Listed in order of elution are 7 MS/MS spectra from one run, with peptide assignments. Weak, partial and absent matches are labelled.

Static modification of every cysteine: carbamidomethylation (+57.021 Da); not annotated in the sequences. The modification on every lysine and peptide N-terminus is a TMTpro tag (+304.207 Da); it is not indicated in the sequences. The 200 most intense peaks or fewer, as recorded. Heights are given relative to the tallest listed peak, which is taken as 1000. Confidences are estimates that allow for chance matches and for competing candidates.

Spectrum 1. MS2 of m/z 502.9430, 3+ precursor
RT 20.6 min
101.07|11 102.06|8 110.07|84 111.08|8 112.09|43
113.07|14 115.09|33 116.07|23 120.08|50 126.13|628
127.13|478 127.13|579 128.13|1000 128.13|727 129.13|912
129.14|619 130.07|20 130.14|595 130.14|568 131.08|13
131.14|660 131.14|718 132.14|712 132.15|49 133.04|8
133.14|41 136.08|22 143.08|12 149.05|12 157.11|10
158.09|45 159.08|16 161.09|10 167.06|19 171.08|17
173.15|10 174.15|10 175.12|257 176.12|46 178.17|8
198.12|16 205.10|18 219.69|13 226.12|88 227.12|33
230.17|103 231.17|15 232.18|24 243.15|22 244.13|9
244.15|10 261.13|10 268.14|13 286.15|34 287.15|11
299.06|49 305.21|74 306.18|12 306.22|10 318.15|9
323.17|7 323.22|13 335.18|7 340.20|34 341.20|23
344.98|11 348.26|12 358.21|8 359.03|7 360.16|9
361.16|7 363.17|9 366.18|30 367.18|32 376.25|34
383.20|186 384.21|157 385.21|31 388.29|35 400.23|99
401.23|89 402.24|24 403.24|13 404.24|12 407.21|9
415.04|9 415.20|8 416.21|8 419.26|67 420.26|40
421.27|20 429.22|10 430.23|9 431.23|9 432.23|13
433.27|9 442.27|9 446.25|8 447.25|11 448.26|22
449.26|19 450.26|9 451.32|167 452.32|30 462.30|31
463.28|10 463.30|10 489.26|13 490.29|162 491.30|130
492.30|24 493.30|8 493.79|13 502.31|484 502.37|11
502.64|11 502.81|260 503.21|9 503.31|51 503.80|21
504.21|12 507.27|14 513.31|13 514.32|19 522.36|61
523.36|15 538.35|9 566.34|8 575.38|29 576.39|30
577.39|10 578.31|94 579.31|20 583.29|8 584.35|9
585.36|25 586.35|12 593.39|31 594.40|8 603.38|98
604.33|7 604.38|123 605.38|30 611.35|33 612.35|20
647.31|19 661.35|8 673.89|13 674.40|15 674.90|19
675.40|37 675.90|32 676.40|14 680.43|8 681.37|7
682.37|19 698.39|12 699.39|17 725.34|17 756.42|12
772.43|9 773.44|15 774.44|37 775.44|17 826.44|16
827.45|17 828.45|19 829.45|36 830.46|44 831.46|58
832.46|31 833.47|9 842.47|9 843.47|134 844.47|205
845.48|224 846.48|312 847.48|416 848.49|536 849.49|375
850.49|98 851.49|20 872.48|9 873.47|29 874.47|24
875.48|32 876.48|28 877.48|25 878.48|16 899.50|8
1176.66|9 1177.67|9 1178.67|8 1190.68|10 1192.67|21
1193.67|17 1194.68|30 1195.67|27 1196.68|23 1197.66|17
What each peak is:
- 451.32: y(1)+
- 522.36: y(2)+
- 593.39: y(3)+
- 680.43: y(4)+
- 376.25: b(1)+
- 463.28: b(2)+
- 578.31: b(3)+
- 725.34: b(4)+
- 575.38: y(3)-H2O+
- 661.35: b(4)-CH4SO+
- 348.26: a(1)+
- 305.21: whole tag
- 126.13: reporter
- 127.13: reporter
- 127.13: reporter
- 128.13: reporter
- 128.13: reporter
- 129.13: reporter
- 129.14: reporter
- 130.14: reporter
- 130.14: reporter
- 131.14: reporter
- 131.14: reporter
- 132.14: reporter
- 132.15: reporter
- 133.14: reporter
- 306.22: whole tag 13C
- 452.32: y(1)+ 13C
- 523.36: y(2)+ 13C
- 576.39: y(3)-H2O+ 13C
- 577.39: y(3)-H2O+ 13C2
- 579.31: b(3)+ 13C
- 594.40: y(3)+ 13C
Top candidate: ASDM(+15.99)TSAAK at M+1
Certainty: 85%
Not ruled out: another sequence or form (15%)

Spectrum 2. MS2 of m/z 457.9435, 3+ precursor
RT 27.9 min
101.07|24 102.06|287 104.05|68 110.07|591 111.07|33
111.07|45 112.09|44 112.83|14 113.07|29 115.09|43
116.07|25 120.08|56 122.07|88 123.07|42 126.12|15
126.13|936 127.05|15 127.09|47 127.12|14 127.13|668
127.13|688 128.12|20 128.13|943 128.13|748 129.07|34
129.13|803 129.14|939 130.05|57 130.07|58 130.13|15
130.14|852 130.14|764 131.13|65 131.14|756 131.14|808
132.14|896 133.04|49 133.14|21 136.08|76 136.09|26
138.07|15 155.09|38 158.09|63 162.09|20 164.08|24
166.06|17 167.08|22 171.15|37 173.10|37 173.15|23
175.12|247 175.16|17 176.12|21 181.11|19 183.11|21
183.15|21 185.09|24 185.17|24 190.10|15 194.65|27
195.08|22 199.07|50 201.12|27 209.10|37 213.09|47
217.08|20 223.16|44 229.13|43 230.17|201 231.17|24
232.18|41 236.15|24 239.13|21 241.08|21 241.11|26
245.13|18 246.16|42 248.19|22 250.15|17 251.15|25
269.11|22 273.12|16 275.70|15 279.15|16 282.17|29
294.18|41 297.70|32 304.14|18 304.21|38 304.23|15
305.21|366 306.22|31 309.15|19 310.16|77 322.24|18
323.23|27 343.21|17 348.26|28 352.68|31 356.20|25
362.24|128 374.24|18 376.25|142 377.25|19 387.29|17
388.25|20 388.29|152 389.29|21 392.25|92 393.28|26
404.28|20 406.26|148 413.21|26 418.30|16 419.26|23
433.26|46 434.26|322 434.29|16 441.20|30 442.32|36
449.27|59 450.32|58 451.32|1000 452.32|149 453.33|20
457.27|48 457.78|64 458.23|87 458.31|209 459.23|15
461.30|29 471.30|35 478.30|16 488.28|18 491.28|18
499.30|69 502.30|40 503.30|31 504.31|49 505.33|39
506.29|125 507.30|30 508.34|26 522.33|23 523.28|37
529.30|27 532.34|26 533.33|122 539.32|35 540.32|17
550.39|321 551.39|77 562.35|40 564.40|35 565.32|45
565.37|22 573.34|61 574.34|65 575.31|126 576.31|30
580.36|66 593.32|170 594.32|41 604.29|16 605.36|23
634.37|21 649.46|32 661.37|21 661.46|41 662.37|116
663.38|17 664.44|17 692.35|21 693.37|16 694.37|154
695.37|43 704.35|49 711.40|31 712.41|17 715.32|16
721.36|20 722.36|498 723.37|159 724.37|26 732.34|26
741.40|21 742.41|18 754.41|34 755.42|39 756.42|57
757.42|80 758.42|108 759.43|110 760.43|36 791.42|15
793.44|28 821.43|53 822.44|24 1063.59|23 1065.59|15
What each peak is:
- 451.32: y(1)+
- 550.39: y(2)+
- 275.70: y(2)++
- 649.46: y(3)+
- 362.24: b(1)+
- 449.27: b(2)+
- 506.29: b(3)+
- 593.32: b(4)+
- 722.36: b(5)+
- 821.43: b(6)+
- 434.29: y(1)-NH3+
- 488.28: b(3)-H2O+
- 575.31: b(4)-H2O+
- 704.35: b(5)-H2O+
- 478.30: a(3)+
- 565.32: a(4)+
- 694.37: a(5)+
- 793.44: a(6)+
- 102.06: imm(E)
- 305.21: whole tag
- 126.12: reporter
- 126.13: reporter
- 127.12: reporter
- 127.13: reporter
- 127.13: reporter
- 128.12: reporter
- 128.13: reporter
- 128.13: reporter
- 129.13: reporter
- 129.14: reporter
- 130.13: reporter
- 130.14: reporter
- 130.14: reporter
- 131.13: reporter
- 131.14: reporter
- 131.14: reporter
- 132.14: reporter
- 133.14: reporter
- 306.22: whole tag 13C
- 452.32: y(1)+ 13C
- 453.33: y(1)+ 13C2
- 507.30: b(3)+ 13C
- 551.39: y(2)+ 13C
- 576.31: b(4)-H2O+ 13C
- 594.32: b(4)+ 13C
- 695.37: a(5)+ 13C
- 723.37: b(5)+ 13C
- 724.37: b(5)+ 13C2
- 822.44: b(6)+ 13C
Top candidate: GSGSEVVK at M+1
Certainty: 99%

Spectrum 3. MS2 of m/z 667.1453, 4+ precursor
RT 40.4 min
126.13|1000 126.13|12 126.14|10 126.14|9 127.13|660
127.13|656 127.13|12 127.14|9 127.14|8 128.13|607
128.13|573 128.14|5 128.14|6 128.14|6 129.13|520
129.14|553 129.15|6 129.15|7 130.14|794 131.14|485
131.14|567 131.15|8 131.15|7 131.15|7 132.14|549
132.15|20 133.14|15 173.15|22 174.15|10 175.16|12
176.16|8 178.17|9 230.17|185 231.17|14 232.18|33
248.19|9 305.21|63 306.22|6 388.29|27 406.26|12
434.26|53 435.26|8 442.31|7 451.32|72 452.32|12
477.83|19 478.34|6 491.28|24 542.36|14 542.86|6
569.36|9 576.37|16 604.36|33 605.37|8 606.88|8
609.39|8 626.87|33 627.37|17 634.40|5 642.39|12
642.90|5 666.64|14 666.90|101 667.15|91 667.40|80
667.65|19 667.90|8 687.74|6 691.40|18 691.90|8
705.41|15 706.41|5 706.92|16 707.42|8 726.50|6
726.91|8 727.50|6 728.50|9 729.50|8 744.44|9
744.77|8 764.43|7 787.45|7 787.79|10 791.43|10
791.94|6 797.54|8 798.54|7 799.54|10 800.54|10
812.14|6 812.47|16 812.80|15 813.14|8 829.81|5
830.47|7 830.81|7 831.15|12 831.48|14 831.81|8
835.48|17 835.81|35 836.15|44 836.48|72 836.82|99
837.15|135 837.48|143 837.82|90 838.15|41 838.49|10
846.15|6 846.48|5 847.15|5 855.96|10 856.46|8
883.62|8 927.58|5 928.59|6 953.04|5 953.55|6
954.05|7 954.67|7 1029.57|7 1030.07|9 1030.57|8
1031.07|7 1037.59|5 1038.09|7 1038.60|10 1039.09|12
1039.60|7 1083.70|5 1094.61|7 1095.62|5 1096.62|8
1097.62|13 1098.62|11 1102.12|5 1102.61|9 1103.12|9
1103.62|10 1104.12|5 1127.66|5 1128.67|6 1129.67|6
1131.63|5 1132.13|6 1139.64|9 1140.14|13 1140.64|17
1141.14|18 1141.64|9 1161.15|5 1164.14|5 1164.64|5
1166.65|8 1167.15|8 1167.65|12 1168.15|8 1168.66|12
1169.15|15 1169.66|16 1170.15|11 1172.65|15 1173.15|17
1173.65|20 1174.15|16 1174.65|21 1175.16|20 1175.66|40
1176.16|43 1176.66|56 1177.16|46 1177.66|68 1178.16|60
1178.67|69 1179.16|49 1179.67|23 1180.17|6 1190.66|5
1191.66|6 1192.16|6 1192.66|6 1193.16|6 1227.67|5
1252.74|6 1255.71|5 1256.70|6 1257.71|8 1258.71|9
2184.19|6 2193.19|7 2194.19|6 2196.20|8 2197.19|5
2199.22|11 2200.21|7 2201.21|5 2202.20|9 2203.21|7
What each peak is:
- 451.32: y(1)+
- 883.62: y(2)+
- 442.31: y(2)++
- 954.67: y(3)+
- 477.83: y(3)++
- 1083.70: y(4)+
- 542.36: y(4)++
- 606.88: y(5)++
- 642.39: y(6)++
- 706.92: y(7)++
- 764.43: y(8)++
- 687.74: y(10)+++
- 744.44: y(12)+++
- 434.26: b(1)+
- 491.28: b(2)+
- 604.36: b(3)+
- 705.41: b(4)+
- 569.36: b(5)++
- 1252.74: b(6)+
- 626.87: b(6)++
- 691.40: b(7)++
- 726.91: b(8)++
- 791.43: b(9)++
- 855.96: b(10)++
- 406.26: a(1)+
- 576.37: a(3)+
- 666.90: p++++
- 305.21: whole tag
- 126.13: reporter
- 126.13: reporter
- 126.14: reporter
- 127.13: reporter
- 127.13: reporter
- 127.13: reporter
- 127.14: reporter
- 127.14: reporter
- 128.13: reporter
- 128.13: reporter
- 128.14: reporter
- 128.14: reporter
- 129.13: reporter
- 129.14: reporter
- 129.15: reporter
- 130.14: reporter
- 131.14: reporter
- 131.14: reporter
- 131.15: reporter
- 131.15: reporter
- 132.14: reporter
- 132.15: reporter
- 133.14: reporter
- 306.22: whole tag 13C
- 435.26: b(1)+ 13C
- 452.32: y(1)+ 13C
- 478.34: y(3)++ 13C
- 542.86: y(4)++ 13C
- 605.37: b(3)+ 13C
- 627.37: b(6)++ 13C
- 642.90: y(6)++ 13C
- 667.15: p++++ 13C
- 667.40: p++++ 13C2
- 667.65: p++++ 13C3
- 691.90: b(7)++ 13C
- 706.41: b(4)+ 13C
- 707.42: y(7)++ 13C
- 744.77: y(12)+++ 13C
- 791.94: b(9)++ 13C
- 856.46: b(10)++ 13C
Top candidate: EGITKDEAEEAKK at M+1
Certainty: 99%

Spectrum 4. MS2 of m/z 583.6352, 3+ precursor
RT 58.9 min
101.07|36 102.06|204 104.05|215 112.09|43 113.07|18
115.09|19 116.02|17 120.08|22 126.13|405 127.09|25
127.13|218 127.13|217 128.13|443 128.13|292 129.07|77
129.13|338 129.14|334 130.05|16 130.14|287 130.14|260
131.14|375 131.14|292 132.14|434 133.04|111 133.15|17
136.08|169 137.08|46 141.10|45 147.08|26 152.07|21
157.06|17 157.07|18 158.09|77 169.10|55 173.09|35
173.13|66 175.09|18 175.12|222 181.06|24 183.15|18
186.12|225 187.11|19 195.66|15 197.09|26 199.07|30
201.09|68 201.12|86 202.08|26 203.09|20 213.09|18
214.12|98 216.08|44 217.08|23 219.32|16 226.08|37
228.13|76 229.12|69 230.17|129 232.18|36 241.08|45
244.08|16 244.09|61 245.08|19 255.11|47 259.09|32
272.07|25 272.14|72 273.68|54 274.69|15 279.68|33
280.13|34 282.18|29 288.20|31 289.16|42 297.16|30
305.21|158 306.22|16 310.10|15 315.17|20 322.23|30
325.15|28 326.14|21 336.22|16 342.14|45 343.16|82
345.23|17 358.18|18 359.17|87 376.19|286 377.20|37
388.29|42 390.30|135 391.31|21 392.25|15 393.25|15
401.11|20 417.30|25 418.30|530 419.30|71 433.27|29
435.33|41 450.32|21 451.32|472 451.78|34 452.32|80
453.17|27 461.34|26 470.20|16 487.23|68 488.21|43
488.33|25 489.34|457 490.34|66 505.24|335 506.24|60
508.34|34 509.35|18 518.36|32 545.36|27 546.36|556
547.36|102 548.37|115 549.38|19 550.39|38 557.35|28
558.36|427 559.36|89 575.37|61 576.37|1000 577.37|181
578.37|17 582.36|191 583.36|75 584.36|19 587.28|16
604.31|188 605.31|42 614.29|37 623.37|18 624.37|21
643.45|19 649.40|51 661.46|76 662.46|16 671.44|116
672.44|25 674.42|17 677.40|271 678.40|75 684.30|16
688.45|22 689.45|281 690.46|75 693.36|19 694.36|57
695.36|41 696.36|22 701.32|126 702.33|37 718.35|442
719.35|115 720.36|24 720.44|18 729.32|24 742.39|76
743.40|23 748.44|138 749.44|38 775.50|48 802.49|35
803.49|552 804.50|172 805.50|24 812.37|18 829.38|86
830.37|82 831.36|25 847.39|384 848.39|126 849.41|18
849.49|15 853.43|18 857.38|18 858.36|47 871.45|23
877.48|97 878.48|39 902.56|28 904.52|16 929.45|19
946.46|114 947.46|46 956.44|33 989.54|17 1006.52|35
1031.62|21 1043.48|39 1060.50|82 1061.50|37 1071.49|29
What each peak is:
- 451.32: y(1)+
- 742.39: y(3)+
- 418.30: b(1)+
- 546.36: b(2)+
- 677.40: b(3)+
- 748.44: b(4)+
- 877.48: b(5)+
- 1006.52: b(6)+
- 853.43: y(4)-H2O+
- 390.30: a(1)+
- 518.36: a(2)+
- 649.40: a(3)+
- 720.44: a(4)+
- 849.49: a(5)+
- 101.07: imm(Q)
- 102.06: imm(E)
- 104.05: imm(M)
- 133.04: imm(C(cam))
- 305.21: whole tag
- 126.13: reporter
- 127.13: reporter
- 127.13: reporter
- 128.13: reporter
- 128.13: reporter
- 129.13: reporter
- 129.14: reporter
- 130.14: reporter
- 130.14: reporter
- 131.14: reporter
- 131.14: reporter
- 132.14: reporter
- 133.15: reporter
- 306.22: whole tag 13C
- 391.31: a(1)+ 13C
- 419.30: b(1)+ 13C
- 452.32: y(1)+ 13C
- 547.36: b(2)+ 13C
- 678.40: b(3)+ 13C
- 743.40: y(3)+ 13C
- 749.44: b(4)+ 13C
- 878.48: b(5)+ 13C
Top candidate: LQMAEECMK at M+1
Certainty: 90%

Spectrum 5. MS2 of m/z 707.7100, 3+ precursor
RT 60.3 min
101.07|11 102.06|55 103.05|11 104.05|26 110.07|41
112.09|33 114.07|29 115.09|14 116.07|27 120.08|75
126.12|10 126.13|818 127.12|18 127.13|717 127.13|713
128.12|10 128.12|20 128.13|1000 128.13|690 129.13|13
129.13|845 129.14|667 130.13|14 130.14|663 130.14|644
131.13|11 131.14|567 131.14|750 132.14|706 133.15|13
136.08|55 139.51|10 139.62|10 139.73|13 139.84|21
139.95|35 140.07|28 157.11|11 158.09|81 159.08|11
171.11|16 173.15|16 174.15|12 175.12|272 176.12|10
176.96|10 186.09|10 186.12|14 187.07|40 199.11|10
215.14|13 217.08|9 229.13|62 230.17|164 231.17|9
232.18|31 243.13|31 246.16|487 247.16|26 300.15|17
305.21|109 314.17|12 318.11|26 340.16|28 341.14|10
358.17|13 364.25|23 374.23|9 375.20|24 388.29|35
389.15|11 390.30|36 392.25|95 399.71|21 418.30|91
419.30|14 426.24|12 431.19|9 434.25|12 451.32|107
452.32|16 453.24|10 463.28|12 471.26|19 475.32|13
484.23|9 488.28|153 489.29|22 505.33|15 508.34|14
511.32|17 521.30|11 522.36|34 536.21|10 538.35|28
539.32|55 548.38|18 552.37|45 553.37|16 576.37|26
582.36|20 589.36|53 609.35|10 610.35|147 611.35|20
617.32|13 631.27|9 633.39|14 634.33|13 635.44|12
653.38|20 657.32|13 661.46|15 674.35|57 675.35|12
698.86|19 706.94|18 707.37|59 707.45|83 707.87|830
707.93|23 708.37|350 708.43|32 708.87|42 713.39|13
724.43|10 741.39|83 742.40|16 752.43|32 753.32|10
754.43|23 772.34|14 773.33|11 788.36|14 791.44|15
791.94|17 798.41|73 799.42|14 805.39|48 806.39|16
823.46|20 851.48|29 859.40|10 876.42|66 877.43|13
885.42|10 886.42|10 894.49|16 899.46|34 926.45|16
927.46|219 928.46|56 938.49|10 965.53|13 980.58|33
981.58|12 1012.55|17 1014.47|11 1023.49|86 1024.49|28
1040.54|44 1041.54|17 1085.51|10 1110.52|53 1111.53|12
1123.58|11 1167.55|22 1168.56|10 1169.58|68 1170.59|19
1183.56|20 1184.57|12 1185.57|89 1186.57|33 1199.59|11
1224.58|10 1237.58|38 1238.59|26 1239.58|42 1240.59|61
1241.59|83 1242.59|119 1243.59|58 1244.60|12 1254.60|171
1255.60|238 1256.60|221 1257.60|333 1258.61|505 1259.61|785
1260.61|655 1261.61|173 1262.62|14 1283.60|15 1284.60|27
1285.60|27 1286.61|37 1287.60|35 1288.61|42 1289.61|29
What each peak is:
- 451.32: y(1)+
- 538.35: y(2)+
- 653.38: y(3)+
- 754.43: y(4)+
- 851.48: y(5)+
- 418.30: b(1)+
- 475.32: b(2)+
- 589.36: b(3)+
- 752.43: b(4)+
- 823.46: b(5)+
- 938.49: b(6)+
- 1123.58: b(8)+
- 390.30: a(1)+
- 724.43: a(4)+
- 101.07: imm(Q)
- 120.08: imm(F)
- 136.08: imm(Y)
- 305.21: whole tag
- 126.12: reporter
- 126.13: reporter
- 127.12: reporter
- 127.13: reporter
- 127.13: reporter
- 128.12: reporter
- 128.13: reporter
- 128.13: reporter
- 129.13: reporter
- 129.13: reporter
- 129.14: reporter
- 130.13: reporter
- 130.14: reporter
- 130.14: reporter
- 131.13: reporter
- 131.14: reporter
- 131.14: reporter
- 132.14: reporter
- 133.15: reporter
- 419.30: b(1)+ 13C
- 452.32: y(1)+ 13C
Top candidate: IGNYAN(+0.98)GQFPTDSK
Certainty: 80%
Not ruled out: IGNYANGQ(+0.98)FPTDSK (5%); another sequence or form (15%)

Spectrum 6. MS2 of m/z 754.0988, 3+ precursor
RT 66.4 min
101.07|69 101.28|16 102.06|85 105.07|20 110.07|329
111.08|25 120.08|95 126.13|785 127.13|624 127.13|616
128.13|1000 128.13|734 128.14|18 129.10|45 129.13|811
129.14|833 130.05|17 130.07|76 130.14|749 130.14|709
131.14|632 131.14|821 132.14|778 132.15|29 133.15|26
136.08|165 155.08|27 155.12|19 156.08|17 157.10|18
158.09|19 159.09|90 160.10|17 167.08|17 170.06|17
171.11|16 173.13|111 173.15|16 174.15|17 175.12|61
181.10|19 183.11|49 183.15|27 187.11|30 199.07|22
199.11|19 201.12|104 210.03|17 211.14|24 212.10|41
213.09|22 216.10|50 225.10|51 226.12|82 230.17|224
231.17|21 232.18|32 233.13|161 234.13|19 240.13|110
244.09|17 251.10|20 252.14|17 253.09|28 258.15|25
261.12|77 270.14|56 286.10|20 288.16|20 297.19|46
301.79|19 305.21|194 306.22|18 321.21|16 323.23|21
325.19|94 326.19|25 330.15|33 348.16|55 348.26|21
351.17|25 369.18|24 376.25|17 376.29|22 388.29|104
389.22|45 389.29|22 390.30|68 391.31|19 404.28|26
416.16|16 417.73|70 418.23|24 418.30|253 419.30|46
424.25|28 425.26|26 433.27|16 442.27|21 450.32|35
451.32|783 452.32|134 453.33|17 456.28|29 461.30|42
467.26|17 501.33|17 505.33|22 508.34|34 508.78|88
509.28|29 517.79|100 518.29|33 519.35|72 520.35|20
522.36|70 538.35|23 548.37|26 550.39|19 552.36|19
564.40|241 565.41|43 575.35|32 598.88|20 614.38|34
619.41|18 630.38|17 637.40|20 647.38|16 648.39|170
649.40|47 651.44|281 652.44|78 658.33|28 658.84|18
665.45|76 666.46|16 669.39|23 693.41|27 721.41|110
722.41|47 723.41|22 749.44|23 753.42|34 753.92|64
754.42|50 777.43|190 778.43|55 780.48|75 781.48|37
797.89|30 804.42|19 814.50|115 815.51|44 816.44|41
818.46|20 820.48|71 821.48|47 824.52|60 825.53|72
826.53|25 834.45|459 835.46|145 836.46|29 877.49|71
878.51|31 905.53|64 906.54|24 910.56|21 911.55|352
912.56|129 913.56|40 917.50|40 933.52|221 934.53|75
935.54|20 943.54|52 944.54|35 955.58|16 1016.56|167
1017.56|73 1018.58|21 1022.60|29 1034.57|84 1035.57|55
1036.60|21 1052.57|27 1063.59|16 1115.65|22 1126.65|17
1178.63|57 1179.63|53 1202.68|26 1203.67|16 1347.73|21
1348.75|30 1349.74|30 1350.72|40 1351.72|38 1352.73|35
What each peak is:
- 451.32: y(1)+
- 564.40: y(2)+
- 651.44: y(3)+
- 814.50: y(4)+
- 911.55: y(5)+
- 456.28: y(5)++
- 1126.65: y(7)+
- 418.30: b(1)+
- 519.35: b(2)+
- 648.39: b(3)+
- 777.43: b(4)+
- 834.45: b(5)+
- 933.52: b(6)+
- 1034.57: b(7)+
- 501.33: b(2)-H2O+
- 630.38: b(3)-H2O+
- 816.44: b(5)-H2O+
- 1016.56: b(7)-H2O+
- 390.30: a(1)+
- 749.44: a(4)+
- 905.53: a(6)+
- 129.10: int(GV-CO)
- 157.10: int(GV)
- 173.13: int(VT-CO)
- 183.11: int(VT-H2O)
- 187.11: int(VS)
- 201.12: int(VT)
- 216.10: int(SQ)
- 226.12: int(QP)
- 233.13: int(PY-CO)
- 240.13: int(GVT-H2O)
- 251.10: int(YS)
- 258.15: int(GVT)
- 261.12: int(PY)
- 270.14: int(TVS-H2O)
- 288.16: int(TVS)
- 330.15: int(PYS-H2O)
- 348.16: int(PYS)
- 101.07: imm(Q)
- 102.06: imm(E)
- 136.08: imm(Y)
- 305.21: whole tag
- 126.13: reporter
- 127.13: reporter
- 127.13: reporter
- 128.13: reporter
- 128.13: reporter
- 128.14: reporter
- 129.13: reporter
- 129.14: reporter
- 130.14: reporter
- 130.14: reporter
- 131.14: reporter
- 131.14: reporter
- 132.14: reporter
- 132.15: reporter
- 133.15: reporter
- 234.13: int(PY-CO) 13C
- 306.22: whole tag 13C
- 391.31: a(1)+ 13C
- 419.30: b(1)+ 13C
- 452.32: y(1)+ 13C
- 453.33: y(1)+ 13C2
- 520.35: b(2)+ 13C
- 565.41: y(2)+ 13C
- 649.40: b(3)+ 13C
- 652.44: y(3)+ 13C
- 778.43: b(4)+ 13C
- 815.51: y(4)+ 13C
- 835.46: b(5)+ 13C
- 836.46: b(5)+ 13C2
- 912.56: y(5)+ 13C
- 913.56: y(5)+ 13C2
- 934.53: b(6)+ 13C
- 1017.56: b(7)-H2O+ 13C
- 1035.57: b(7)+ 13C
Top candidate: ITEEGVTVSQPYSLK at M+1
Certainty: 99%

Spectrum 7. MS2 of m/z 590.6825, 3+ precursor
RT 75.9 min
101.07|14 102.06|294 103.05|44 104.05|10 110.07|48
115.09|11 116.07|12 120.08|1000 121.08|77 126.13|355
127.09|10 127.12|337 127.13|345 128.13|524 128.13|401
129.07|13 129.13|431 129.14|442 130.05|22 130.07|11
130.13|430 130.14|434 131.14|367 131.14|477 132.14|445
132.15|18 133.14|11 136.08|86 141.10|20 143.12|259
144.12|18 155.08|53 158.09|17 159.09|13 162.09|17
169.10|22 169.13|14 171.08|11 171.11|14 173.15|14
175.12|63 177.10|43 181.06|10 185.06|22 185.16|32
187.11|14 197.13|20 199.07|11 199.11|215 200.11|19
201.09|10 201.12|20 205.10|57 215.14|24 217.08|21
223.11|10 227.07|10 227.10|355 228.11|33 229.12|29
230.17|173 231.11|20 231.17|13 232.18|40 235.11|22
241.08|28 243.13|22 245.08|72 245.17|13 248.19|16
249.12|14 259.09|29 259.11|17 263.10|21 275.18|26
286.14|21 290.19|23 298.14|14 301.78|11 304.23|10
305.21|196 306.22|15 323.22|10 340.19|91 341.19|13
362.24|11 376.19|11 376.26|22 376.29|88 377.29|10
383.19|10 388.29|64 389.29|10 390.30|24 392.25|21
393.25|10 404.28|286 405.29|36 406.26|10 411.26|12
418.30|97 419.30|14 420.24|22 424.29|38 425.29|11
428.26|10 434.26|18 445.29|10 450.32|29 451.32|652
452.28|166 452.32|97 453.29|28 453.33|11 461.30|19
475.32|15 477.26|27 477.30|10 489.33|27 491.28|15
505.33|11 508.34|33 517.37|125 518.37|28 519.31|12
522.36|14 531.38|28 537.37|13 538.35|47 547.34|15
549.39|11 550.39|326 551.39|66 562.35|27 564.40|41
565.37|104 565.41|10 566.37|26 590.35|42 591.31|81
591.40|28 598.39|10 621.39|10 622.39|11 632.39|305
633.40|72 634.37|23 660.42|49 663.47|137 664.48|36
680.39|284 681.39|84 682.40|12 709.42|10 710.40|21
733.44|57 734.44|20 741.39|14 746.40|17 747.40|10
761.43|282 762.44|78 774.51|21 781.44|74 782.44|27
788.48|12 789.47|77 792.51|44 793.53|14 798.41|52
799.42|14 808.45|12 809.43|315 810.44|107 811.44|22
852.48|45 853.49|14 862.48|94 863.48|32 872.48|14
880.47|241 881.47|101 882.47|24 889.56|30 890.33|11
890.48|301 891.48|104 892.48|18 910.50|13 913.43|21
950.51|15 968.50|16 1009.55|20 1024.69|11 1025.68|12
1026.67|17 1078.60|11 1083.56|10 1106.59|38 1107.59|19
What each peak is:
- 451.32: y(1)+
- 550.39: y(2)+
- 663.47: y(3)+
- 792.51: y(4)+
- 889.56: y(5)+
- 445.29: y(5)++
- 452.28: b(1)+
- 565.37: b(2)+
- 680.39: b(3)+
- 809.43: b(4)+
- 880.47: b(5)+
- 774.51: y(4)-H2O+
- 424.29: a(1)+
- 537.37: a(2)+
- 781.44: a(4)+
- 852.48: a(5)+
- 590.35: p+++
- 298.14: int(EAP)
- 340.19: int(PEL)
- 102.06: imm(E)
- 120.08: imm(F)
- 305.21: whole tag
- 126.13: reporter
- 127.12: reporter
- 127.13: reporter
- 128.13: reporter
- 128.13: reporter
- 129.13: reporter
- 129.14: reporter
- 130.13: reporter
- 130.14: reporter
- 131.14: reporter
- 131.14: reporter
- 132.14: reporter
- 132.15: reporter
- 133.14: reporter
- 121.08: imm(F) 13C
- 306.22: whole tag 13C
- 341.19: int(PEL) 13C
- 425.29: a(1)+ 13C
- 452.32: y(1)+ 13C
- 453.29: b(1)+ 13C
- 453.33: y(1)+ 13C2
- 551.39: y(2)+ 13C
- 566.37: b(2)+ 13C
- 664.48: y(3)+ 13C
- 681.39: b(3)+ 13C
- 682.40: b(3)+ 13C2
- 782.44: a(4)+ 13C
- 810.44: b(4)+ 13C
- 811.44: b(4)+ 13C2
- 881.47: b(5)+ 13C
- 882.47: b(5)+ 13C2
Top candidate: FLDEAPELVK at M+1
Certainty: 99%

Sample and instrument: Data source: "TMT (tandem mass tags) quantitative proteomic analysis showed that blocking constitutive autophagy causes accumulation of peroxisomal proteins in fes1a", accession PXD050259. The material is from Arabidopsis thaliana. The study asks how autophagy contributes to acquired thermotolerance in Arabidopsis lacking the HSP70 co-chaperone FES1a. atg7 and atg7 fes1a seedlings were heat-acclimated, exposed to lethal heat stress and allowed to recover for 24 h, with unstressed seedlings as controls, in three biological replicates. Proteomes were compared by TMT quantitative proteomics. Experimental condition: material: seedlings; medium: MS solid medium. The protease here was trypsin. Instrument: Q Exactive HF; fragmentation: HCD.